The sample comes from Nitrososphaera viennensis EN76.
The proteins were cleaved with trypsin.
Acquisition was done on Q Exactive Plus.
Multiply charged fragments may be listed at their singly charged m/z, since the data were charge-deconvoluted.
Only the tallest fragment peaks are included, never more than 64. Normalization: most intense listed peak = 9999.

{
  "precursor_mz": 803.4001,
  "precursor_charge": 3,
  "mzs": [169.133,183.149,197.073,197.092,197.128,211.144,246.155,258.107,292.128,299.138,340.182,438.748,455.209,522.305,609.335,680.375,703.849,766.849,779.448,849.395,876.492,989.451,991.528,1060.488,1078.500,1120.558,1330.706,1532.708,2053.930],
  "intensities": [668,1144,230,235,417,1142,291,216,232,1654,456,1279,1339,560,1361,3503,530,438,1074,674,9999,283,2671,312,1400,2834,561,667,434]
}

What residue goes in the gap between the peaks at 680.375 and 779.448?
Spacing 99.073 -> valine (V), residue mass 99.068.

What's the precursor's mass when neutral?
The value is 2407.178 Da, the product of (m/z − 1.00728) and 3.

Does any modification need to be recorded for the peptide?
No.

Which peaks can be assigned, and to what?
876.492: y(8)
680.375: y(6)
1120.558: y(10)
991.528: y(9)
299.138: a(2)
1078.500: b(9)
609.335: y(5)
438.748: y(8)^2
183.149: int(PL-CO)
211.144: int(PL)
779.448: y(7)
849.395: b(6)
169.133: int(PV-CO)
1532.708: b(13)
1330.706: y(12)
522.305: y(4)
766.849: b(13)^2
197.128: int(PV)
1060.488: b(9)-H2O
246.155: y(2)
989.451: b(8)-H2O
292.128: int(YQ)
258.107: int(QE)

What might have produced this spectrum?
* YYQEHKASAPLEDPVASYIAR: 99%

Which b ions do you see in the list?
b6, b9 and b13.